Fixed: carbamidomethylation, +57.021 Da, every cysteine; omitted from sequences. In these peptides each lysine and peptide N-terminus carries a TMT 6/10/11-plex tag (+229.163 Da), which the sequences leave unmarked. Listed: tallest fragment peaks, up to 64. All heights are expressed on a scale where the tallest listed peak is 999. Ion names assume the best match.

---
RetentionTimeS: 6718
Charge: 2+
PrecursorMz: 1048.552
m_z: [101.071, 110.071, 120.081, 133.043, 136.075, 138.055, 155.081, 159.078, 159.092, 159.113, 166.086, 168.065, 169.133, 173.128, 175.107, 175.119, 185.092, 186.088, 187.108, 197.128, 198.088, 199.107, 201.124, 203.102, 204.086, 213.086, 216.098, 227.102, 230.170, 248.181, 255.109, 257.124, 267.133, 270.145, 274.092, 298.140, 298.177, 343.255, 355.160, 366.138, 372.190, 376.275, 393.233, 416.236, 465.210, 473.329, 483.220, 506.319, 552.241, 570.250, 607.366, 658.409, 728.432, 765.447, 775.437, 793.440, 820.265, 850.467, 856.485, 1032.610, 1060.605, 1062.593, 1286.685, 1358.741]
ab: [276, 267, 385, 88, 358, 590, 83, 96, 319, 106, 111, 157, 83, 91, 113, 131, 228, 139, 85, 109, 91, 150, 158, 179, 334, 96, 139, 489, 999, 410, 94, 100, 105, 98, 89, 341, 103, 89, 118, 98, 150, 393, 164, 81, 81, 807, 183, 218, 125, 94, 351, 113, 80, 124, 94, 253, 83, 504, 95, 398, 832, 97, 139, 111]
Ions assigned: {"166.086": "y1", "267.133": "y2", "393.233": "b1", "506.319": "b2", "607.366": "b3", "793.440": "b4", "850.467": "b5", "1060.605": "b7", "775.437": "b4-H2O", "765.447": "a4", "1032.610": "a7", "257.124": "internal AGQ", "298.140": "internal PEA", "355.160": "internal PEAG", "372.190": "internal GQSV", "483.220": "internal PEAGQ", "570.250": "internal PEAGQS", "101.071": "imm(Q)", "120.081": "imm(F)", "136.075": "imm(Y)", "159.092": "imm(W)", "230.170": "intact tag"}
ID: YLTWGPLPEAGQSVTTF
Match confidence: 99%
Modified residues: only the fixed ones
Formula: C96[13C]4H147N20[15N]O28
Calculated monoisotopic mass: 2095.0829 Da
Cleavage: one end was not made by the enzyme
Order not shown by the fragments: P6-L7, P8-T15

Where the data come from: Sample organism: Bos taurus. Sample conditions: material: serum; time: 12-24 h after calving; mixed groups: retained placenta and physiologic puerperium samples plus pooled internal standard. The digestion used trypsin. Instrument | Q Exactive.